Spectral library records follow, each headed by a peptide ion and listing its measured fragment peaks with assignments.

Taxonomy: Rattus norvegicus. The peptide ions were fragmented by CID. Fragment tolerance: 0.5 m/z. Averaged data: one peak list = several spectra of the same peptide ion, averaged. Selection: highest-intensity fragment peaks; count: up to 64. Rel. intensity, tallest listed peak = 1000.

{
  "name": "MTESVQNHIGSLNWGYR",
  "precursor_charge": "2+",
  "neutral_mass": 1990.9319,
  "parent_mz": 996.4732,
  "mass_to_charge": [395.3,581.3,695.3,696.4,714.4,772.5,807.5,808.5,809.4,816.2,817.0,871.8,880.7,883.4,895.5,896.4,909.4,910.4,923.0,927.4,928.4,931.2,935.6,936.6,952.4,953.5,954.5,961.5,970.7,978.8,979.6,980.5,988.1,1022.4,1023.4,1040.4,1041.4,1042.5,1065.4,1066.5,1067.5,1097.4,1184.6,1202.5,1203.6,1204.6,1279.5,1280.5,1297.6,1298.5,1299.6,1316.6,1317.6,1318.6,1411.5,1412.6,1427.6,1428.7,1444.6,1445.6,1597.7,1598.7,1817.8,1818.7],
  "ab": [70,90,229,65,100,63,144,119,46,419,63,101,81,47,156,71,84,73,53,202,76,52,58,48,1000,483,116,47,78,367,600,132,84,93,109,281,147,42,362,177,46,93,45,234,185,41,72,59,61,43,44,203,121,45,75,52,59,60,105,91,61,54,43,45],
  "annotation": ["y3","y4","y5","y5 iso1","","y13++","","","","y14++","","","y15++","","y7","y7 iso1","b8-H2O or b16++","","","b8","b8 iso1","","","","y8","y8 iso1","","","","","","","","b9-H2O","b9-NH3","b9","b9 iso1","","y9","y9 iso1","","b10","","y10","y10 iso1","","b12-H2O","","b12","","y11-NH3","y11","y11 iso1","","b13","b13 iso1","y12-NH3","y12-NH3 iso1","y12","y12 iso1","b14","b14 iso1","b16","b16 iso1"]
}
Probability: 99%

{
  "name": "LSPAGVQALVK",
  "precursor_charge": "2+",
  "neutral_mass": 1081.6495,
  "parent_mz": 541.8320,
  "mass_to_charge": [441.9,485.5,506.1,525.2,530.5,531.9,533.0,714.4,837.4,882.5,883.5,936.4],
  "ab": [1000,14,11,12,11,21,92,27,14,55,18,15],
  "annotation": ["y9++","","","b6","","","precursor-H2O++","y7","b9","y9","y9 iso1",""]
}
Probability: 99%

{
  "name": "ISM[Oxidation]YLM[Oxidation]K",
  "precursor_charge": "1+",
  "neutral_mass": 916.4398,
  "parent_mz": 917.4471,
  "mass_to_charge": [277.0,278.0,294.2,319.9,348.1,349.1,398.2,407.3,408.4,482.9,511.1,512.2,570.3,571.1,624.2,625.2,640.1,641.3,642.3,771.2,772.1,795.6,804.4,805.5,818.1,831.8,851.1,857.3,861.3,872.6,873.5,874.8,880.4,881.2,883.3,893.8,895.5,896.4,899.5,900.4],
  "ab": [113,12,34,25,711,79,10,94,13,25,1000,149,93,20,453,77,13,49,13,26,10,10,121,33,15,12,10,13,12,14,12,11,14,12,18,29,16,11,107,57],
  "annotation": ["y2-NH3","","","","b3","","","y3","y3 iso1","","b4","b4 iso1","y4","","b5","b5 iso1","","","","","","","y6","y6 iso1","","","","","","","","","","","","","","","precursor-H2O",""]
}
Probability: 99%